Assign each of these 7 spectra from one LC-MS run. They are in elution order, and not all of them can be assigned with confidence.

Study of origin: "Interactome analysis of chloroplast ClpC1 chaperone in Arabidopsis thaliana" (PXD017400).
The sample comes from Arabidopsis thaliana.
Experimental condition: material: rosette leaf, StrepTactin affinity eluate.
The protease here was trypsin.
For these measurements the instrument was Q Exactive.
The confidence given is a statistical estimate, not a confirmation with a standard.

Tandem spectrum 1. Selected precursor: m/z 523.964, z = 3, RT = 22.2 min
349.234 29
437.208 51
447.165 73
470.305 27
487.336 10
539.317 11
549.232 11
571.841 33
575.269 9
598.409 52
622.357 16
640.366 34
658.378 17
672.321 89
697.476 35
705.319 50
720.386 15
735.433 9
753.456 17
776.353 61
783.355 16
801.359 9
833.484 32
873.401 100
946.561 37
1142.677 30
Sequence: RISLKVPAGVDS(+27.99)GSR
Reliability: 20%
Alternatives: RISLKVPAGVDSGS(+27.99)R (20%)
The doubt is over which residue is modified.
Annotation, assuming the first:
m/z 549.232: y5
m/z 705.319: y7
m/z 776.353: y8
m/z 873.401: y9
m/z 437.208: y9²⁺
m/z 470.305: b4
m/z 598.409: b5
m/z 697.476: b6
m/z 349.234: b6²⁺

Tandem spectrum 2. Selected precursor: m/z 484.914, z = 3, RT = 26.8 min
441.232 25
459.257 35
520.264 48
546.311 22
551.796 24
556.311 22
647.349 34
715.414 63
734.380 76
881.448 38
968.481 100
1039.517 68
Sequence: LNWASFSTGEK(+57.02)R
Reliability: 20%
Alternatives: LNWASFSTGE(+57.02)KR (10%); INWASFSTGE(+57.02)KR (10%)
Annotation, assuming the first:
m/z 647.349: y5
m/z 734.380: y6
m/z 881.448: y7
m/z 441.232: y7²⁺
m/z 968.481: y8
m/z 1039.517: y9
m/z 520.264: y9²⁺

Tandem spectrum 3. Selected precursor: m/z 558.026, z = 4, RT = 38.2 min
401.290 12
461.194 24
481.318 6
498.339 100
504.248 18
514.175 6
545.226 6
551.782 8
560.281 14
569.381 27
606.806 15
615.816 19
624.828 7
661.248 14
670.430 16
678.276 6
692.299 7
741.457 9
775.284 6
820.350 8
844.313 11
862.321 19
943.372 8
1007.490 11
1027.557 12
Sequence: SSSLDFNSVQLGGGDATAPLLR with an aluminium ion in place of three protons (+23.958 Da) (unlocalised)
Reliability: 40%
Annotation:
m/z 401.290: y3
m/z 498.339: y4
m/z 569.381: y5
m/z 670.430: y6
m/z 741.457: y7
m/z 1027.557: y11
m/z 514.175: b5
m/z 661.248: b6
m/z 775.284: b7
m/z 862.321: b8
m/z 481.318: y4-NH3
m/z 844.313: b8-H2O
m/z 943.372: b9-H2O

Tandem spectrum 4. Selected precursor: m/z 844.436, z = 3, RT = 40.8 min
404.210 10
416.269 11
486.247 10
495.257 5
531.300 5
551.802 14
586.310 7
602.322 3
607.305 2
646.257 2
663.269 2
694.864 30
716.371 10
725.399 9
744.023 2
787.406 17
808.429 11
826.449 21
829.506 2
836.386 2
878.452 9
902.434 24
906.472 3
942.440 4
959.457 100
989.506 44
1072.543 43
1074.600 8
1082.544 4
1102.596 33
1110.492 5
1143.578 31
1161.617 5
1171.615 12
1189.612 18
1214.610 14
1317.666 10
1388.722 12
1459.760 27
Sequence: (+27.99)-RVQLAETYLSQAALGDANADAIGR
Reliability: 60%
Annotation:
m/z 416.269: y4
m/z 602.322: y6
m/z 716.371: y7
m/z 787.406: y8
m/z 902.434: y9
m/z 959.457: y10
m/z 1072.543: y11
m/z 1143.578: y12
m/z 1214.610: y13
m/z 725.399: b6
m/z 826.449: b7
m/z 989.506: b8
m/z 495.257: b8²⁺
m/z 1102.596: b9
m/z 551.802: b9²⁺
m/z 1189.612: b10
m/z 1317.666: b11
m/z 1388.722: b12
m/z 694.864: b12²⁺
m/z 1459.760: b13
m/z 942.440: y10-NH3
m/z 808.429: b7-H2O
m/z 486.247: b8-H2O²⁺
m/z 1171.615: b10-H2O
m/z 586.310: b10-H2O²⁺
m/z 1074.600: a9

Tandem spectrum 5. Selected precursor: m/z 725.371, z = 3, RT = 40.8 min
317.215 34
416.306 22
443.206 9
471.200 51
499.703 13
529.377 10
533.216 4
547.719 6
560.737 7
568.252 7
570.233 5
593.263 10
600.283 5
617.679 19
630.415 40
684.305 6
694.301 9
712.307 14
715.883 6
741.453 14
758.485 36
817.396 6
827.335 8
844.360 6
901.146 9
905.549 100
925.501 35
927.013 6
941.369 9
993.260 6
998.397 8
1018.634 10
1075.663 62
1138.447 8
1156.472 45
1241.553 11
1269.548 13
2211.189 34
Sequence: HADFPGSN(+0.98)NGTGLFQTIVGLK
Reliability: 65%
Alternatives: HADFPGSNN(+0.98)GTGLFQTIVGLK (35%)
The doubt is over which residue is modified.
From protein: Phosphoribulokinase, chloroplastic (At1g32060, P25697)
Annotation, assuming the first:
m/z 317.215: y3
m/z 529.377: y5
m/z 630.415: y6
m/z 758.485: y7
m/z 905.549: y8
m/z 1018.634: y9
m/z 1075.663: y10
m/z 471.200: b4
m/z 568.252: b5
m/z 712.307: b7
m/z 827.335: b8
m/z 941.369: b9
m/z 998.397: b10
m/z 499.703: b10²⁺
m/z 1156.472: b12
m/z 1269.548: b13
m/z 741.453: y7-NH3
m/z 694.301: b7-H2O
m/z 1138.447: b12-H2O
m/z 570.233: b12-NH3²⁺
m/z 443.206: a4
m/z 1241.553: a13

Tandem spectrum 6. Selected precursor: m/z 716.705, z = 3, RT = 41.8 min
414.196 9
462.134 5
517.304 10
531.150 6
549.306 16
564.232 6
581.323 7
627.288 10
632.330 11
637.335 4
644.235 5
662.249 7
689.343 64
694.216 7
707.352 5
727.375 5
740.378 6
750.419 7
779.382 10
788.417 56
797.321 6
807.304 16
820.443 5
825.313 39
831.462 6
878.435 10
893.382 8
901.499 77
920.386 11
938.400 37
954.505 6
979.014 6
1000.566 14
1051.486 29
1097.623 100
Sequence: unidentified

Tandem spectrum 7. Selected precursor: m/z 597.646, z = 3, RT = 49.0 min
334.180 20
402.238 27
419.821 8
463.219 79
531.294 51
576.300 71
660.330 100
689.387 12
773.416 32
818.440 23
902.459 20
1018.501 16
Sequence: (+57.02)-YIELLEAEIEELNR
Reliability: 70%
Annotation:
m/z 402.238: y3
m/z 531.294: y4
m/z 660.330: y5
m/z 773.416: y6
m/z 902.459: y7
m/z 334.180: b2
m/z 463.219: b3
m/z 576.300: b4
m/z 689.387: b5
m/z 818.440: b6
m/z 1018.501: b8